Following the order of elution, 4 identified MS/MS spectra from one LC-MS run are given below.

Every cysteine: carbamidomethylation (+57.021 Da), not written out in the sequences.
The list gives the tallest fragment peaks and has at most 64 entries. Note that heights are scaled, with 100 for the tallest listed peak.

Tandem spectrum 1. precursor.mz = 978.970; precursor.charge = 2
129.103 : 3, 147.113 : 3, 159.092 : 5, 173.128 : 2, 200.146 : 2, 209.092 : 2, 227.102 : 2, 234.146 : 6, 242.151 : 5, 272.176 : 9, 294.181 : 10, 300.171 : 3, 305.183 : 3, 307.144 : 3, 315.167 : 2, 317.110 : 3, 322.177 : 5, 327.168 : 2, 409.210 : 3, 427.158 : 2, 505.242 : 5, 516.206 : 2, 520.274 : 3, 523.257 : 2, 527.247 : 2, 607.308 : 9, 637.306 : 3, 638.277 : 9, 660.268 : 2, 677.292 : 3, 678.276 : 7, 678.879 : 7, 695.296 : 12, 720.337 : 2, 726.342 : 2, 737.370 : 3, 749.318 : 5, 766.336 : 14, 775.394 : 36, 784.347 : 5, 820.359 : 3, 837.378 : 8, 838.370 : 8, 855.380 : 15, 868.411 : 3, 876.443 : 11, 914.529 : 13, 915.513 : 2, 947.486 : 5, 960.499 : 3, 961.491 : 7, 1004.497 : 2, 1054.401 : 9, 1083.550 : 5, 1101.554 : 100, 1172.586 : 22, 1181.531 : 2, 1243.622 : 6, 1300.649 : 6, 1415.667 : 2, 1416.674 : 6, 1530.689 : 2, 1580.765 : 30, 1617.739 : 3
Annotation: y1-H2O (129.103), y1 (147.113), b2-H2O (209.092), b2 (227.102), y2 (234.146), y3 (305.183), int. LSN (315.167), int. SND (317.110), b3-H2O (322.177), int. PGAT (327.168), b4-H2O (409.210), y6 (520.274), b5-H2O (523.257), int. PLSND (527.247), y7 (607.308), b6-H2O (638.277), b7-H2O (695.296), b8-H2O (766.336), y9 (775.394), b8 (784.347), b9-H2O (837.378), b9-NH3 (838.370), b9 (855.380), y10 (876.443), y11 (947.486), y12 (1004.497), y13-H2O (1083.550), y13 (1101.554), y14 (1172.586), b13 (1181.531), y15 (1243.622), y16 (1300.649), y17 (1415.667), y17 isotope (1416.674)
Peptide call: EPLSNDGAAPGATPASGSAASK picked at isotope +1, probability 90%
Formula: C80H130N24O33
Share of listed intensity explained: 67%
Source protein: Vacuolar protein sorting-associated protein 11 homolog (VPS11, Q9H270)
Precursor neutral mass: 1955.925 Da (M+1 peak)

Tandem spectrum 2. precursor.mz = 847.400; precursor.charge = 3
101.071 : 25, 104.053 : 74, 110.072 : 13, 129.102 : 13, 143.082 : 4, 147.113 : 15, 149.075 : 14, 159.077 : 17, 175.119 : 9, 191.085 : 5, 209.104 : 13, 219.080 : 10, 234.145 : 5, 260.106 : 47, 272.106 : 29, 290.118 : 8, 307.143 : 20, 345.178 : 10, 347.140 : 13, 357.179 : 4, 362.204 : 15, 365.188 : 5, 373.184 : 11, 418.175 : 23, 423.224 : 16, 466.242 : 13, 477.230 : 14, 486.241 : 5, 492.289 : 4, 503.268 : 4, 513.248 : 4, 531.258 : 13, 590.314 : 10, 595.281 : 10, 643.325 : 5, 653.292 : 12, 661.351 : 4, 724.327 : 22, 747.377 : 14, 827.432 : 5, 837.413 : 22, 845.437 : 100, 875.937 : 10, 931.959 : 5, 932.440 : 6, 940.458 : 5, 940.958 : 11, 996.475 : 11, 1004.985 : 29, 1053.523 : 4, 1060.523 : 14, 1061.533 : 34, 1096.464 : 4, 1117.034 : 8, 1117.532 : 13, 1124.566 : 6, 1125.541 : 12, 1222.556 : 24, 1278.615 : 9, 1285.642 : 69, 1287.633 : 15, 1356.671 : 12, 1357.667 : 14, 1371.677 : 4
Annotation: immonium Q (101.071), immonium M (104.053), immonium H (110.072), y1-H2O (129.102), y1 (147.113), b2 (159.077), int. SM-CO (191.085), int. HA (209.104), int. SM (219.080), y2 (234.145), int. MQ (260.106), b3-H2O (272.106), b3 (290.118), y3-NH3 (345.178), int. SMQ (347.140), int. LDQ (357.179), y3 (362.204), b4 (418.175), y8++ (423.224), y4 (477.230), a5 (503.268), b5-H2O (513.248), b5 (531.258), y5 (590.314), y13++ (643.325), y6 (661.351), y15++ (747.377), y8-H2O (827.432), y8 (845.437), y18++ (875.937), y19-NH3++ (931.959), y19++ (940.458), y19++ isotope (940.958), y20-NH3++ (996.475), y20++ (1004.985), y10 (1060.523), y21++ (1061.533), y22-NH3++ (1117.034), y22-NH3++ isotope (1117.532), y22++ (1125.541), y13 (1285.642), y14 (1356.671), y14 isotope (1357.667)
Peptide call: ASMQLEETGVHAPGASQPSALDQSK picked at isotope +1, probability 90%
Formula: C105H171N31O40S
Share of listed intensity explained: 78%
Source protein: Ankyrin repeat and SAM domain-containing protein 1A (ANKS1A, Q92625)
Precursor neutral mass: 2539.178 Da (M+1 peak)

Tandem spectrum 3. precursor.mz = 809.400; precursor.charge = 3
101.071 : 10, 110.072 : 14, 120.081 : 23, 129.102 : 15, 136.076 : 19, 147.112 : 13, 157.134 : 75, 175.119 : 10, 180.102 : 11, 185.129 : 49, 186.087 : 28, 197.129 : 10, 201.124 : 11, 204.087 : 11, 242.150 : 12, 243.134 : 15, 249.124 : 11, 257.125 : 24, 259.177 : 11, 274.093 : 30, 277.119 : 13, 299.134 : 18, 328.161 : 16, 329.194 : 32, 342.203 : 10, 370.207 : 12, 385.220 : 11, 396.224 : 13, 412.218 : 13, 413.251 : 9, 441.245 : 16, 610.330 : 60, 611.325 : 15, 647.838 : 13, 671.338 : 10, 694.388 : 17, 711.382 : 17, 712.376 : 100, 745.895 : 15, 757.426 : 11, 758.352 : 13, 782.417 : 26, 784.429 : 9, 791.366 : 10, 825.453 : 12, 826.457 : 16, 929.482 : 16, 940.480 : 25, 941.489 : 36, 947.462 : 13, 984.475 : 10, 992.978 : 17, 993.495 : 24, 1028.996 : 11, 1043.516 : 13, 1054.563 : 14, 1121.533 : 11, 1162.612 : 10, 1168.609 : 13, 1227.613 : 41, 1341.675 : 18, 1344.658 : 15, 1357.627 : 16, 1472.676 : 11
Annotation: immonium Q (101.071), immonium H (110.072), immonium F (120.081), y1-H2O (129.102), y1 (147.112), a2 (157.134), b2 (185.129), b3 (242.150), int. GQA (257.125), int. NPS (299.134), b4 (370.207), y3 (385.220), a5 (413.251), b5 (441.245), y5 (610.330), y12++ (671.338), y6 (711.382), y7 (782.417), y8 (929.482), y18-H2O++ (984.475), y19++ (1028.996), y9 (1043.516), y21++ (1121.533), y11 (1227.613), y12 (1341.675), y13 (1472.676)
Peptide call: AIGQAPSN(+0.98)LTMNPSNFATPQTHK, probability 85%; AIGQAPSNLTMNPSNFATPQTHK picked at isotope +1, probability 10%
Formula: C104H164N30O35S
Share of listed intensity explained: 45%
Source protein: Nuclear receptor coactivator 6 (NCOA6, Q14686)
Precursor neutral mass: 2425.178 Da

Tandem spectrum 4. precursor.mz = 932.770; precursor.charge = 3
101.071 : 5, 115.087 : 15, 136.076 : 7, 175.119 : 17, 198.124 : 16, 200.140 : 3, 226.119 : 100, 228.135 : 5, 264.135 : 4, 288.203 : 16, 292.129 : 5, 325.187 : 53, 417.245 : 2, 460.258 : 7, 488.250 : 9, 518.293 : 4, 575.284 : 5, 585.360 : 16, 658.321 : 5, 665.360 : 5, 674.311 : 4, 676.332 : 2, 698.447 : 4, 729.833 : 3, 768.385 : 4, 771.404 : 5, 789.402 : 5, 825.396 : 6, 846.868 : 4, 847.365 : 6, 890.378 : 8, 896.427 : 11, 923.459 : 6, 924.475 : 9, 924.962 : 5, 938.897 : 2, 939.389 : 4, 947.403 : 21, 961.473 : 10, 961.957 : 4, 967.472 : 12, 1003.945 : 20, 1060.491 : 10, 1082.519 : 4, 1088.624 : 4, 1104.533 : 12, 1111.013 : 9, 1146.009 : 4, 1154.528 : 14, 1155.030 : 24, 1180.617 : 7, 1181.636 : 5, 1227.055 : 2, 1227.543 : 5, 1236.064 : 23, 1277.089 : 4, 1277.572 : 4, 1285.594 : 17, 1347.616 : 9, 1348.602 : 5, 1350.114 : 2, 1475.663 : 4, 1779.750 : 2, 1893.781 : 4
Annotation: immonium Q (101.071), immonium Y (136.076), y1 (175.119), a2 (198.124), int. QV-CO (200.140), b2 (226.119), int. QV (228.135), y2 (288.203), b3 (325.187), y3 (417.245), a4 (460.258), b4 (488.250), y4 (518.293), b5 (575.284), b6-H2O (658.321), y5 (665.360), y12++ (674.311), b6 (676.332), y13-NH3++ (729.833), b7-H2O (771.404), b7 (789.402), y6 (825.396), y15++ (846.868), y15++ isotope (847.365), y16++ (890.378), y7 (896.427), y17-NH3++ (938.897), y17++ (947.403), y8 (967.472), y18++ (1003.945), y19++ (1060.491), y9 (1104.533), y20++ (1111.013), y21-NH3++ (1146.009), y21++ (1154.528), y21++ isotope (1155.030), y22-H2O++ (1227.055), y22-NH3++ (1227.543), y22++ (1236.064), y23-NH3++ (1277.089), y23++ (1285.594), y12 (1347.616), y13 (1475.663), y16 (1779.750), y17 (1893.781)
Peptide call: PQVYSTLLNSGCQGGEHAACFTELR picked at isotope +1, probability 90%
Formula: C118H183N35O40S2
Share of listed intensity explained: 81%
Source protein: 2'-5'-oligoadenylate synthase 3 (OAS3, Q9Y6K5)
Precursor neutral mass: 2795.288 Da (M+1 peak)

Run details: This sample is of Homo sapiens origin. The sample: strain: MCF7; material: cell line. The peptides come from proteins digested with trypsin. Fragmented using HCD.